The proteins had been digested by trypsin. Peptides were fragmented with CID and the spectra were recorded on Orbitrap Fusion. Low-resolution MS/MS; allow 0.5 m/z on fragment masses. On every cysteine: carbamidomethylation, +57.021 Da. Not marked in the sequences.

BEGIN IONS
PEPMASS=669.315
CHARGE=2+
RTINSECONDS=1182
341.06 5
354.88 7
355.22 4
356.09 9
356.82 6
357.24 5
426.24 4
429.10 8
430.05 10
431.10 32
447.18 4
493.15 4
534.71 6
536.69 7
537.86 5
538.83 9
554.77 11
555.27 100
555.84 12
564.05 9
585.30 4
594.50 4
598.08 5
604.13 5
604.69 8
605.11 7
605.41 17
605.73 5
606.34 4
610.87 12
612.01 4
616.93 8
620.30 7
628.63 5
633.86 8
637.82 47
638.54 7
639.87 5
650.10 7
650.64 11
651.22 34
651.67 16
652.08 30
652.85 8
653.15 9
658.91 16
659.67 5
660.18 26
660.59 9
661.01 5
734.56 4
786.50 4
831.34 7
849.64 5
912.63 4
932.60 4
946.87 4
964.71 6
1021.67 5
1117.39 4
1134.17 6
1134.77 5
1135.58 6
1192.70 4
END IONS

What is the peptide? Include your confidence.
* GATSGDDKLSSDGK (0.99)

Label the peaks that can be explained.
{"660.18": "p-18(2+)", "605.41": "y12(2+)", "554.77": "y11(2+)", "356.09": "b5-18", "831.34": "y8-18", "604.13": "b7", "493.15": "y5", "1117.39": "b12-17", "932.60": "b10"}

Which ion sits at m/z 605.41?
m/z 605.41 = y12(2+); the last 12 residues (TSGDDKLSSDGK), charge 2+.

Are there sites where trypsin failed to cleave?
1, namely after K8.

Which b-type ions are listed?
b7 and b10.